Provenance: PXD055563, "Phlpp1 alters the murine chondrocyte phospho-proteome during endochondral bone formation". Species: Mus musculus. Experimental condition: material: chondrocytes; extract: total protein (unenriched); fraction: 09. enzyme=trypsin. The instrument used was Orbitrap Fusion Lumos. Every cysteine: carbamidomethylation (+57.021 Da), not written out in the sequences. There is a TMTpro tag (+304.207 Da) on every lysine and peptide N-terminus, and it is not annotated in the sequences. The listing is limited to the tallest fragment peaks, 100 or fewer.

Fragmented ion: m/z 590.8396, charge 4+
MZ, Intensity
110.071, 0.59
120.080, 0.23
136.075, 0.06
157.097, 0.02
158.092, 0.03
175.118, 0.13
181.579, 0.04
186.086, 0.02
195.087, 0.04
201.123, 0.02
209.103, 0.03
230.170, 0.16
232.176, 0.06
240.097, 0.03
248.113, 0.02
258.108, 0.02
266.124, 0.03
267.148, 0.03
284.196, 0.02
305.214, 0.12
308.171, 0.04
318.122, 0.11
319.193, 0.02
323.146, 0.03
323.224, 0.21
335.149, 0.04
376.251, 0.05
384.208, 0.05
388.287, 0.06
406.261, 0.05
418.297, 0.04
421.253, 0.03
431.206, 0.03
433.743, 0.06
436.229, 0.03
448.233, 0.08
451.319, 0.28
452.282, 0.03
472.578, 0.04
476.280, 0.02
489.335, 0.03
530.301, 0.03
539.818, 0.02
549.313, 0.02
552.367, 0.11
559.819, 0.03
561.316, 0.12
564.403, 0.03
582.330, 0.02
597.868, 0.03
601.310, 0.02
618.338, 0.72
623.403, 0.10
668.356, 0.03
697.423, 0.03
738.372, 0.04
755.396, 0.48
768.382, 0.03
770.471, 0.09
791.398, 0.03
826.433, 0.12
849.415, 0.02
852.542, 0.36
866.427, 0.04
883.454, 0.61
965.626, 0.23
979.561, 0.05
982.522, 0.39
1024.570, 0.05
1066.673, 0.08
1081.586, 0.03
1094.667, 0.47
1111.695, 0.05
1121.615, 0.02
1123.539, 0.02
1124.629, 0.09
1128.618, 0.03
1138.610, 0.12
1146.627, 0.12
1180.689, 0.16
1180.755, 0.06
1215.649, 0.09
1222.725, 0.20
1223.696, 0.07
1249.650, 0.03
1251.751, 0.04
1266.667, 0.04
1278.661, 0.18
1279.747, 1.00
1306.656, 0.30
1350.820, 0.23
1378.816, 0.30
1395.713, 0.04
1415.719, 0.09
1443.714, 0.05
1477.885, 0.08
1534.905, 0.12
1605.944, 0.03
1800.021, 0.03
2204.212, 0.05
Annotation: imm(H) 110.071 | int. GV 157.097 | y(1)-NH3 158.092 | y(1) 175.118 | int. QG 186.086 | int. HG 195.087 | int. AH 209.103 | int. EQ-H2O 240.097 | int. EQ 258.108 | int. GAH 266.124 | int. GLL 284.196 | whole tag 305.214 | int. HGL 308.171 | y(2)-NH3 318.122 | int. GAHG 323.146 | y(2) 335.149 | int. HGLL 421.253 | y(3)-NH3 431.206 | y(3) 448.233 | y(4) 561.316 | y(5)-NH3 601.310 | y(5) 618.338 | y(6)-NH3 738.372 | y(6) 755.396 | y(7) 826.433 | b(2) 852.542 | y(8)-NH3 866.427 | y(8) 883.454 | b(3) 965.626 | y(9) 982.522 | a(4) 1066.673 | y(10) 1081.586 | b(4) 1094.667 | y(11) 1138.610 | b(5) 1222.725 | y(12)-NH3 1249.650 | a(6) 1251.751 | y(12) 1266.667 | b(6) 1279.747 | a(7) 1350.820 | b(7) 1378.816 | y(13) 1395.713 | b(8) 1477.885 | b(9) 1534.905 | b(10) 1605.944 | b(12) 1800.021
ID: KDLEQGVVGAHGLLCR [secure, 99%]
Molecular formula: C90[13C]14H176N26[15N]4O29S; Explained intensity: 67%; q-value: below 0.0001; Protein match: Glyoxylate reductase/hydroxypyruvate reductase (Grhpr, Q91Z53); Residues: 43-58; Protein's organism: Mus musculus; Measured neutral mass: 2359.329 Da; Residues the ladder does not order: K1-D2